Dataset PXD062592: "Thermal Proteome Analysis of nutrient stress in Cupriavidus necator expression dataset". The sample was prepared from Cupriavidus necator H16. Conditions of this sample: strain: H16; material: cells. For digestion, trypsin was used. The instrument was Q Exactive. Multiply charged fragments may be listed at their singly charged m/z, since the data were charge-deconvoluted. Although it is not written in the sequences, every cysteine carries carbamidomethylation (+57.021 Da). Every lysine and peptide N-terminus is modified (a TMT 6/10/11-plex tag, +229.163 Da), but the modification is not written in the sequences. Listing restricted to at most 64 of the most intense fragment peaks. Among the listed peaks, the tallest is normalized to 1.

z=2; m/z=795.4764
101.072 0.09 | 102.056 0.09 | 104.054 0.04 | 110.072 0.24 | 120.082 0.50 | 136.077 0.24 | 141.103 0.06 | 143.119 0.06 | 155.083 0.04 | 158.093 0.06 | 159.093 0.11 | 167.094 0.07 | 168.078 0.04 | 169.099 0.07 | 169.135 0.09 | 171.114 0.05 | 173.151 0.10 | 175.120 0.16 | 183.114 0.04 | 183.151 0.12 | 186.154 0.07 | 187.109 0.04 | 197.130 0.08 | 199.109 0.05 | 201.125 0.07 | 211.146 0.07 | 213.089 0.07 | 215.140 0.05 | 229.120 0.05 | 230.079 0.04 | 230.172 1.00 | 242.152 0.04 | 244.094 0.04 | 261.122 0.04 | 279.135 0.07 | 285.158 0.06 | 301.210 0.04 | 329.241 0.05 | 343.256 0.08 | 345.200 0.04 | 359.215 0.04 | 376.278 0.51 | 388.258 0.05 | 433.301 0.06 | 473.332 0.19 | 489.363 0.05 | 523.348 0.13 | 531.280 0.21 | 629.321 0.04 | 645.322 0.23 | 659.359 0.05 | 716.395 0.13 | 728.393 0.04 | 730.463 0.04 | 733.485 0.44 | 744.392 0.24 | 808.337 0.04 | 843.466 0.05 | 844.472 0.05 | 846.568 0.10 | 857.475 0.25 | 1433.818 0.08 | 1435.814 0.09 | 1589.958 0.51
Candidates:
1. WDNVLPLFK (confidence 0.99)
Elemental formula: C72[13C]8H122N14[15N]2O17
From protein: Choline dehydrogenase (betA4, Q0K5K1)
Protein's organism: Cupriavidus necator
Measured neutral mass: 1588.938 Da
Order taken from the database: W1-D2, P6-L7
Fragment assignments:
101.072 0.09 <none> | 102.056 0.09 <none> | 104.054 0.04 <none> | 110.072 0.24 <none> | 120.082 0.50 <Imm-F> | 136.077 0.24 <none> | 141.103 0.06 <none> | 143.119 0.06 <none> | 155.083 0.04 <none> | 158.093 0.06 <none> | 159.093 0.11 <Imm-W> | 167.094 0.07 <none> | 168.078 0.04 <none> | 169.099 0.07 <none> | 169.135 0.09 <none> | 171.114 0.05 <none> | 173.151 0.10 <none> | 175.120 0.16 <none> | 183.114 0.04 <none> | 183.151 0.12 <none> | 186.154 0.07 <none> | 187.109 0.04 <none> | 197.130 0.08 <none> | 199.109 0.05 <none> | 201.125 0.07 <none> | 211.146 0.07 <none> | 213.089 0.07 <none> | 215.140 0.05 <none> | 229.120 0.05 <none> | 230.079 0.04 <none> | 230.172 1.00 <tag ion> | 242.152 0.04 <none> | 244.094 0.04 <none> | 261.122 0.04 <none> | 279.135 0.07 <none> | 285.158 0.06 <none> | 301.210 0.04 <none> | 329.241 0.05 <none> | 343.256 0.08 <none> | 345.200 0.04 <none> | 359.215 0.04 <none> | 376.278 0.51 <y1> | 388.258 0.05 <a1> | 433.301 0.06 <none> | 473.332 0.19 <none> | 489.363 0.05 <none> | 523.348 0.13 <y2> | 531.280 0.21 <b2> | 629.321 0.04 <none> | 645.322 0.23 <b3> | 659.359 0.05 <none> | 716.395 0.13 <a4> | 728.393 0.04 <none> | 730.463 0.04 <none> | 733.485 0.44 <y4> | 744.392 0.24 <b4> | 808.337 0.04 <none> | 843.466 0.05 <none> | 844.472 0.05 <none> | 846.568 0.10 <y5> | 857.475 0.25 <b5> | 1433.818 0.08 <none> | 1435.814 0.09 <none> | 1589.958 0.51 <p>